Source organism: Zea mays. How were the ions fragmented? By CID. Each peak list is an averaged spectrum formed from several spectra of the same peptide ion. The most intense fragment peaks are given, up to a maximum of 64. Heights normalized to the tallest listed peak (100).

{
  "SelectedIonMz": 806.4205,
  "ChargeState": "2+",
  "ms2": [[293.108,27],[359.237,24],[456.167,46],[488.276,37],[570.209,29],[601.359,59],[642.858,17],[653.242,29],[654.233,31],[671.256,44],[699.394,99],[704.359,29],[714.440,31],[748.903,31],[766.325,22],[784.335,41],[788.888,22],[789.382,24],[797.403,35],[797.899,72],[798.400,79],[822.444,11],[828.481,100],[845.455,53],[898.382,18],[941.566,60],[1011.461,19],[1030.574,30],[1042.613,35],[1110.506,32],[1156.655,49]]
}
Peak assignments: 359.237 -> y3, 488.276 -> y4, 601.359 -> y5, 714.440 -> y6, 828.481 -> y7, 941.566 -> y8, 1042.613 -> y9, 1156.655 -> y10, 642.858 -> y11 2+, 748.903 -> y13 2+, 456.167 -> b4, 570.209 -> b5, 671.256 -> b6, 784.335 -> b7, 898.382 -> b8, 1011.461 -> b9, 653.242 -> b6-H2O, 654.233 -> b6-NH3, 766.325 -> b7-H2O, 797.403 -> parent-H2O 2+, 797.899 -> parent-NH3 2+, 798.400 -> parent-NH3 2+ M+1
Hits: {"DPDQNTINILEAIR": "near certain"}
Modifications: none
Molecular formula: C68H114N20O25
Calculated mass: 1610.8264 Da
Explained intensity: 74%
Bonds covered: 10 of 13
Order taken from the database: P2-D3, A12-R14